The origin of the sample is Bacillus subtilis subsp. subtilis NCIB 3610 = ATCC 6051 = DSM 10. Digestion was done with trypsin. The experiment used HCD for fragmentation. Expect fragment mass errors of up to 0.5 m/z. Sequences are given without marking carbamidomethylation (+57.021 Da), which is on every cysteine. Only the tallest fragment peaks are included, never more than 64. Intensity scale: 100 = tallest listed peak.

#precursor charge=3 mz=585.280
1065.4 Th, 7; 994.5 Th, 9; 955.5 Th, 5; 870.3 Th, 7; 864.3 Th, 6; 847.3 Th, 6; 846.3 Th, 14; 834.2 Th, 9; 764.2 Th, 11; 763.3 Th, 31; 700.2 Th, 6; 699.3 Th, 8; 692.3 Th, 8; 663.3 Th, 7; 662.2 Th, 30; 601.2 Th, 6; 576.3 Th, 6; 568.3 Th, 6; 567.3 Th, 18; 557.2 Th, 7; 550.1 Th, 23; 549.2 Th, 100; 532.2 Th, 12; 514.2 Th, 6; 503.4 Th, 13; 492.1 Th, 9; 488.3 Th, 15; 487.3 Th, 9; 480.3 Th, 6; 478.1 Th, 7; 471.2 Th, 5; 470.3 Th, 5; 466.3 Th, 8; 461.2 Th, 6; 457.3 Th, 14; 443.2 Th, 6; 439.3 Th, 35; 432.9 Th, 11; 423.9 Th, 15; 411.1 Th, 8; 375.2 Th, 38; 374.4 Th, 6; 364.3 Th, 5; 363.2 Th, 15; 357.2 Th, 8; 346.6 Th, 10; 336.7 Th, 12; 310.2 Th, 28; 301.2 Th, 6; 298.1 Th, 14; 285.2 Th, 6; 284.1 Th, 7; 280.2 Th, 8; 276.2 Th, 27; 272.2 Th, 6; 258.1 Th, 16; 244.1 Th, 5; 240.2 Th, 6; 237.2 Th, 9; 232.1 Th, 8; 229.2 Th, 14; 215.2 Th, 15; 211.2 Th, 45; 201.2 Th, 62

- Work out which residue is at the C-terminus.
  Arginine, written R.

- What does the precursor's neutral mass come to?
  1752.818 Da = 3 × (m/z − 1.00728).

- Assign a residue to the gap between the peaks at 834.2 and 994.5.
  The separation is 160.3, consistent with cysteine (C) with carbamidomethylation at residue mass 160.0.

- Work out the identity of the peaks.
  {"201.2": "a2+", "215.2": "y2-NH3+", "229.2": "b2+", "232.1": "y2+", "298.1": "a3+", "363.2": "y3+", "487.3": "b9-H2O++", "492.1": "y4+", "532.2": "y5-NH3+", "549.2": "y5+", "550.1": "y5+ isotope", "662.2": "y6+", "663.3": "y6+ isotope", "763.3": "y7+", "764.2": "y7+ isotope", "834.2": "y8+", "994.5": "y9+", "1065.4": "y10+"}

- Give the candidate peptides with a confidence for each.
  1) DIPVTYACATLGEMGR (99%)

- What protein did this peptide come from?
  Probable N-acetyl-alpha-D-glucosaminyl L-malate deacetylase 2 (bshB2, O31857), residues 30 to 45.

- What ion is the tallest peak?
  The signal at m/z 549.2 is annotated y5+: the last 5 residues (GEMGR), charge 1+.

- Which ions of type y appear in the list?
  y2, y3, y4, y5, y6, y7, y8, y9 and y10.